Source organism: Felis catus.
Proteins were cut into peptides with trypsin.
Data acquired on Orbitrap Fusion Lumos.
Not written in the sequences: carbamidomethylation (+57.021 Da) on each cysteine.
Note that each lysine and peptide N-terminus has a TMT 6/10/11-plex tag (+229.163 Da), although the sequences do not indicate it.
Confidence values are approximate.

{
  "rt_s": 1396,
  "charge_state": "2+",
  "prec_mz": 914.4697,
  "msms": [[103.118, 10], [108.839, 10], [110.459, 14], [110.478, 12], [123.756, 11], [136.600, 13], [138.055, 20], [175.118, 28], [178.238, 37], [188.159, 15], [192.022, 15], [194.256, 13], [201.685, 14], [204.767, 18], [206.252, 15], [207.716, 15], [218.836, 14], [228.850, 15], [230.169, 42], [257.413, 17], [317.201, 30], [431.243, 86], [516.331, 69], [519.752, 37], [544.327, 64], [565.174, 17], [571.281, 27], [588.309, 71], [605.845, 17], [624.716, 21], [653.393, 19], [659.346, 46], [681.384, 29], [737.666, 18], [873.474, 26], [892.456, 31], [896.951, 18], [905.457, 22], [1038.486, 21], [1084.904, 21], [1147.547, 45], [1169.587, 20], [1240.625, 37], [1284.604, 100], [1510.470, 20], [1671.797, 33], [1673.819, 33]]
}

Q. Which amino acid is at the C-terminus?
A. R = arginine.

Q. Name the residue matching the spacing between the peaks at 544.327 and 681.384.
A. Measured gap 137.057 versus residue mass 137.059: a match to histidine (H).

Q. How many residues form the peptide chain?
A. 15 residues in total.

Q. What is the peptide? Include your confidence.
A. SNIHCNTIAPTAGSR
ID confidence: 99%

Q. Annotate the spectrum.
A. y(12) 1284.60; b(2) 431.24; y(6) 588.31; a(3) 516.33; b(3) 544.33; y(7) 659.35; y(11) 1147.55; tag ion 230.17; b(7)-H2O^2 519.75; b(9) 1240.63; b(1) 317.20; b(4) 681.38; y(1) 175.12; y(6)-NH3 571.28; y(9) 873.47; prec-H2O^2 905.46; b(7)-H2O 1038.49; b(8) 1169.59; a(4) 653.39

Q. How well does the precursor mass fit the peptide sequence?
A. Since the calculated m/z is 914.4703, the error works out to -0.6 ppm.

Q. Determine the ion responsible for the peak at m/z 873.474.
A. The peak at m/z 873.474 is assigned to y(9), which represents the last 9 residues (TIAPTAGSR), charge 1+.

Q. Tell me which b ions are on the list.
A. b1, b2, b3, b4, b8 and b9.

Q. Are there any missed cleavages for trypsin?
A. No, none.